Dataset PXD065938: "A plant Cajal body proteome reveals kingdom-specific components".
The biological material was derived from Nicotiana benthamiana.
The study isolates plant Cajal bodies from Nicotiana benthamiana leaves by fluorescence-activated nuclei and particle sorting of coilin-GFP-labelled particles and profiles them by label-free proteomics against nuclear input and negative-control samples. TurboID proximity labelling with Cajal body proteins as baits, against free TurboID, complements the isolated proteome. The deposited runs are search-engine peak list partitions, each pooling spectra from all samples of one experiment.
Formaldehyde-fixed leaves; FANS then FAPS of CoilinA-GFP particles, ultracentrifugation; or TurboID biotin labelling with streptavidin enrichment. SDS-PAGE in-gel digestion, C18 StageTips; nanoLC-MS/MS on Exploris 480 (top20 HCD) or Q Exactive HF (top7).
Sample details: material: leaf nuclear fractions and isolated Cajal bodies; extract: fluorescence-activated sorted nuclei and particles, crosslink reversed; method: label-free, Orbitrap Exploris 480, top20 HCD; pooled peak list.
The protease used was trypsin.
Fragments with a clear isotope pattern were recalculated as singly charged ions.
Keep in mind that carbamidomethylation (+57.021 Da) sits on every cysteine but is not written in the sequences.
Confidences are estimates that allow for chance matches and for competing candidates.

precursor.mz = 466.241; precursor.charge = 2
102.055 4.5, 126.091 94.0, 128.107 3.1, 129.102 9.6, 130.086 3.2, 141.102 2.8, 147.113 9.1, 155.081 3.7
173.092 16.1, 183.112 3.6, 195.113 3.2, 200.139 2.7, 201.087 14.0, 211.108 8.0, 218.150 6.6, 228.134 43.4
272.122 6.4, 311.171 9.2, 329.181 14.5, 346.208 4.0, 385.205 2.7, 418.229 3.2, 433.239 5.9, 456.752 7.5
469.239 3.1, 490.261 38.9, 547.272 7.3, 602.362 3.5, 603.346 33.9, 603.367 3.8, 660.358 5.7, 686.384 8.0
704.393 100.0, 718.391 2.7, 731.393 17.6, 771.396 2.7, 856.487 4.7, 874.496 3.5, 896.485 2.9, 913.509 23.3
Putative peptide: AEAIEAAEK (75%); alternatively AEAIEAEAK (20%)
What each peak is, assuming the first: 102.06 immonium E, 129.10 y1-H2O, 130.09 y1-NH3, 147.11 y1, 173.09 a2, 201.09 b2, 272.12 b3, 329.18 y3-H2O, 385.21 b4, 418.23 y4, 547.27 y5, 660.36 y6, 731.39 y7